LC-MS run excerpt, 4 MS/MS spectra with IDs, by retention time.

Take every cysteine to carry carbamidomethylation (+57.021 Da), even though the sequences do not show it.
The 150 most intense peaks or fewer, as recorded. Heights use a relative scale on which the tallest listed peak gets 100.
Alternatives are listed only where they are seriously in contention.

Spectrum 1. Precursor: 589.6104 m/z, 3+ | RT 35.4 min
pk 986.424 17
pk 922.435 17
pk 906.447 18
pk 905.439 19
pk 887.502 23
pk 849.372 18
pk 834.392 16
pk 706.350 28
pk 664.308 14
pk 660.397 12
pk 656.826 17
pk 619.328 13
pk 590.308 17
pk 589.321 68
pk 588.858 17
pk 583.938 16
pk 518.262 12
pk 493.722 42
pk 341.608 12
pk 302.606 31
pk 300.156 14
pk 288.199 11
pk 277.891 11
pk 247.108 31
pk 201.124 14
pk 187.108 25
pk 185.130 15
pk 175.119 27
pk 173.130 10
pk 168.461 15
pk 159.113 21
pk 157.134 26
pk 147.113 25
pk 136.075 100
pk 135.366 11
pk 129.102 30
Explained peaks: 136.075 (imm Y) | 493.722 (y8++) | 175.119 (y1+) | 849.372 (y7+) | 986.424 (y8+) | 656.826 (y12++) | 922.435 (y8-CH4SO+) | 583.938 (prec-NH3+++) | 664.308 (b6-H2O+) | 619.328 (y5+)
Peptide call: QYYGGLVHDDTPM[Oxidation]VR
Confidence: 90%
Alternatives: none close

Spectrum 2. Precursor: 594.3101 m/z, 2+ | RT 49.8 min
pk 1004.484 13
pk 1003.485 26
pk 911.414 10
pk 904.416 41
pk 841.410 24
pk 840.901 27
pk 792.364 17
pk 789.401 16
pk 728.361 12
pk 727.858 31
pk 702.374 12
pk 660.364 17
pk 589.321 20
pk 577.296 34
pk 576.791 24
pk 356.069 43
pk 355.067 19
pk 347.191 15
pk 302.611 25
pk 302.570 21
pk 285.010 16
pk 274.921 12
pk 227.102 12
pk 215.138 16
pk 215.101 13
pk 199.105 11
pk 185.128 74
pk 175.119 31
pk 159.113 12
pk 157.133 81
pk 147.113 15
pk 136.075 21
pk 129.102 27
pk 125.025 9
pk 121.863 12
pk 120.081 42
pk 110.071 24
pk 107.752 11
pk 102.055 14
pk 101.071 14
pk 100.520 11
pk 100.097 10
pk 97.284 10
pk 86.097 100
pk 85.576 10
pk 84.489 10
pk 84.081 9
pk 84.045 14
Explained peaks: 86.097 (imm L/I) | 157.133 (a2+) | 185.128 (b2+) | 904.416 (y8+) | 129.102 (y1-H2O+) | 1003.485 (y9+) | 589.321 (y5+) | 660.364 (y6+) | 789.401 (y7+) | 147.113 (y1+) | 347.191 (y3+) | 84.045 (imm E-H2O) | 102.055 (imm E) | 1004.484 (y9+ isotope) | 84.081 (imm K-NH3)
Peptide call: ALVDEALEEAK
Confidence: 99%
Alternatives: none close

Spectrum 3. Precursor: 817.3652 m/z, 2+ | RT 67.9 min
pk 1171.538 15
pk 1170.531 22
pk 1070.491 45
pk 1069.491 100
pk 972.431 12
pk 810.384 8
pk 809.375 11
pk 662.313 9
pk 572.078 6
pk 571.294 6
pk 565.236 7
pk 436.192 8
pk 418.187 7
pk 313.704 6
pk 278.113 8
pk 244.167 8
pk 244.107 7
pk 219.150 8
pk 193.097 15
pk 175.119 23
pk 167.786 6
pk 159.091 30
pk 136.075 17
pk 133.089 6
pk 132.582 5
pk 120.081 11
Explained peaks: 1069.491 (y9+) | 1070.491 (y9+ isotope) | 159.091 (imm W) | 175.119 (y1+) | 1170.531 (y10+) | 136.075 (imm Y) | 193.097 (a2+) | 1171.538 (y10+ isotope) | 972.431 (b8+) | 809.375 (y7+) | 120.081 (imm F) | 662.313 (y6+) | 810.384 (y7+ isotope) | 278.113 (b3+) | 244.107 (internal-GW) | 565.236 (b5+)
Peptide call: GYGWTPYFVEGSDR
Confidence: 90%
Alternatives: none close

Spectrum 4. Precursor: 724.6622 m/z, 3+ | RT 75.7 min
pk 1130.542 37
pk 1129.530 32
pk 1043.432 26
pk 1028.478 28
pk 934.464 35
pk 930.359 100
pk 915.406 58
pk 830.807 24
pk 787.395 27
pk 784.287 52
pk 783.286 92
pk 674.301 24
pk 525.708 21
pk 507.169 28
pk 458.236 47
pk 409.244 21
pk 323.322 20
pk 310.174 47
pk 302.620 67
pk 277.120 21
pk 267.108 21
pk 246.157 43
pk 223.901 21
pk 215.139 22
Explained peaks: 930.359 (b9+) | 783.286 (b8+) | 915.406 (y7+) | 784.287 (b8+ isotope) | 310.174 (y2+) | 1130.542 (y9+ isotope) | 1129.530 (y9+) | 507.169 (internal-DDFE) | 1028.478 (y8+) | 1043.432 (b10+) | 215.139 (internal-IT) | 267.108 (b2+) | 409.244 (y3+)
Peptide call: HEGDATGDFITIDDFEVYK
Confidence: 90%
Alternatives: none close

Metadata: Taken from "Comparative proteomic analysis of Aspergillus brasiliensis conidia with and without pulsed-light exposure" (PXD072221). The sample is from Aspergillus brasiliensis CBS 101740. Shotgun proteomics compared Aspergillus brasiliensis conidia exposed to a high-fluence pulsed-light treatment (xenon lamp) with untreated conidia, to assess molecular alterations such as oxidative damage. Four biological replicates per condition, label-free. Sample conditions: strain: CBS 101740; material: conidia; treatment: untreated control; dose: 0 J/cm2. Proteins were cut into peptides with trypsin. Mass spectrometer used: Q Exactive HF.